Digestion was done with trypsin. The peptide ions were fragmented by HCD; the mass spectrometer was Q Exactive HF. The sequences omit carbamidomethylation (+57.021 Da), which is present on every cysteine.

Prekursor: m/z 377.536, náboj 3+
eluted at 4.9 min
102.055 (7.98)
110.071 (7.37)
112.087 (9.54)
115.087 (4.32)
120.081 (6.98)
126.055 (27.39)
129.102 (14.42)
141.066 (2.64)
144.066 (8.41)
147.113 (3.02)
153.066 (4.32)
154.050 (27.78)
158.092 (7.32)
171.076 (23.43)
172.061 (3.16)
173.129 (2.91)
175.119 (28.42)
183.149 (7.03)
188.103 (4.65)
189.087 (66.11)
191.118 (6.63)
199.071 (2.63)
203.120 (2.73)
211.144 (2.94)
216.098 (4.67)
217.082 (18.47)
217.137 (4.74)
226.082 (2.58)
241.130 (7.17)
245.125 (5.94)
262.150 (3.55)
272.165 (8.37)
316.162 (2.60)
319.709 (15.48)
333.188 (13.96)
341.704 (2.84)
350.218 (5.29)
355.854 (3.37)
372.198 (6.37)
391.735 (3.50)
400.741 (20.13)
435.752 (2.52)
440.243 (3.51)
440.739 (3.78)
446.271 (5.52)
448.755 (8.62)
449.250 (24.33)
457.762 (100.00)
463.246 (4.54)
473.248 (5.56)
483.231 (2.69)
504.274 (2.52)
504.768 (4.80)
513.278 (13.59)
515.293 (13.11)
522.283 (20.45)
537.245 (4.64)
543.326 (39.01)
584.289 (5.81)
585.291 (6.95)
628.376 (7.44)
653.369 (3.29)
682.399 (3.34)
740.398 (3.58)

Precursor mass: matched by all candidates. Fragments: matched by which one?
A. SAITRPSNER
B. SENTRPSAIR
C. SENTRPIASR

Answer: C

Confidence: 0.99
Assigned peaks:
* 457.762 = y8²⁺
* 189.087 = a2
* 543.326 = y5
* 175.119 = y1
* 449.250 = y8-NH3²⁺
* 522.283 = y9²⁺
* 400.741 = y7²⁺
* 217.082 = b2
* 333.188 = y3
* 513.278 = y9-H2O²⁺
* 112.087 = imm. R-NH3
* 448.755 = y8-H2O²⁺
* 272.165 = y5²⁺
* 102.055 = imm. E
* 158.092 = y1-NH3
* 183.149 = int(PI-CO)
* 372.198 = int(NTR)
* 245.125 = y2-NH3
* 446.271 = y4
* 350.218 = y6²⁺
* 216.098 = int(NT)
* 188.103 = int(NT-CO)
* 262.150 = y2
* 391.735 = y7-H2O²⁺
* 682.399 = y6-NH3
* 211.144 = int(PI)
* 341.704 = y6-NH3²⁺
* 199.071 = b2-H2O
* 316.162 = y3-NH3